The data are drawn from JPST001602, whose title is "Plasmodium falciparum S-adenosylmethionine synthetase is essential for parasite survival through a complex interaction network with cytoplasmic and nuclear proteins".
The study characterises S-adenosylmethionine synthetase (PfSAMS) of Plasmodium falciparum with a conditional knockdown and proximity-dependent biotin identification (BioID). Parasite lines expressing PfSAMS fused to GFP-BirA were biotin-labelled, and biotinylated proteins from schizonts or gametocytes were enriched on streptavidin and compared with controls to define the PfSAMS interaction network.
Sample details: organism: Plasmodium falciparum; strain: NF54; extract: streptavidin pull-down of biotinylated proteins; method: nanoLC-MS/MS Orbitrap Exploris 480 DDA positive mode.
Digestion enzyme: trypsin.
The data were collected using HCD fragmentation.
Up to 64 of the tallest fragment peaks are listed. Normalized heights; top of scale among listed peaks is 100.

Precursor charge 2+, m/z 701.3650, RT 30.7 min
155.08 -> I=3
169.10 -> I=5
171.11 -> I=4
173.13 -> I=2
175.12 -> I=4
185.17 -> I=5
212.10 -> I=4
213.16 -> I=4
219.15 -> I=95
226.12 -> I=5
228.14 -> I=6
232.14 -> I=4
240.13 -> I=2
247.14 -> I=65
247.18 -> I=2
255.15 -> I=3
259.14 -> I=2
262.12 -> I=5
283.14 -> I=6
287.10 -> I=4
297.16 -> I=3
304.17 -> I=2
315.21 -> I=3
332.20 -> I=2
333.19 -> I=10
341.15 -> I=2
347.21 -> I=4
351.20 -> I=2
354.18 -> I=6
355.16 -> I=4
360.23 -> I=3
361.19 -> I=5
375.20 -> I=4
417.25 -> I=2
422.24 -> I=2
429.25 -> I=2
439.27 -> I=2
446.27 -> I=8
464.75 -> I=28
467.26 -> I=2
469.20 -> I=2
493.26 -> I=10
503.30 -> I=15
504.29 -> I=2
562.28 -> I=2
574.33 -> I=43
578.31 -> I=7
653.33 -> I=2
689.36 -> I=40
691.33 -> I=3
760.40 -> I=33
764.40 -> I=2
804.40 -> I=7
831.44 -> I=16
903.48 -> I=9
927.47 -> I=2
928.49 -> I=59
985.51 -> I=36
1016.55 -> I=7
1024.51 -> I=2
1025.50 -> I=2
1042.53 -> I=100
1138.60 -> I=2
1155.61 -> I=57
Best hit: GNDVLVIEC(+57.02)NLR
Probability: 0.90
Formula: C58H100N18O20S
Calculated mass: 1400.7082 Da
Precursor error: +5.2 ppm
Cleavages seen: 7 of 11
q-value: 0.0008
Fragment assignments: y7 = 903.48, y8 = 1016.55, y6 = 804.40, b3 = 287.10, y1 = 175.12, y5 = 691.33, y4 = 562.28